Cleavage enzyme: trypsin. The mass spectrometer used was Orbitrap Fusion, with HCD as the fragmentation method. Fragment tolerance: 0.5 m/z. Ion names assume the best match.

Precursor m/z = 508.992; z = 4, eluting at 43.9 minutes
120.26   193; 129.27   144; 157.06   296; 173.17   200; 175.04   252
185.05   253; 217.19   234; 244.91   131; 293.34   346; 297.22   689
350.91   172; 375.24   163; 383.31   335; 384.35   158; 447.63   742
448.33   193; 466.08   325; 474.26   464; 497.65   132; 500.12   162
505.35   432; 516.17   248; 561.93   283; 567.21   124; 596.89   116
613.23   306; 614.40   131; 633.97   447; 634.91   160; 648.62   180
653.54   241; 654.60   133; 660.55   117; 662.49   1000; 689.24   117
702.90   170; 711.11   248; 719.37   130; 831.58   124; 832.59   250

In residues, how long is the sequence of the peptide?
Its length is 18 residues.

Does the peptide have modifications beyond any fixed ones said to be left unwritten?
No, nothing to report.

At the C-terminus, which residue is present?
R, arginine.

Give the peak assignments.
mz,ion
175.04,y1 +R
297.22,y4++ +FRD
383.31,y6++ +GD
505.35,y8++ +DE
633.97,y11++ +GSI
662.49,y12++ +G
711.11,y13++ +P
474.26,y13+++
466.08,b4
613.23,b5 +F
157.06,y1-H2O
173.17,a2
120.26,immonium F
614.40,b5 iso1

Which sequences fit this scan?
LSHQFPGGSIDEGDFRDR - very high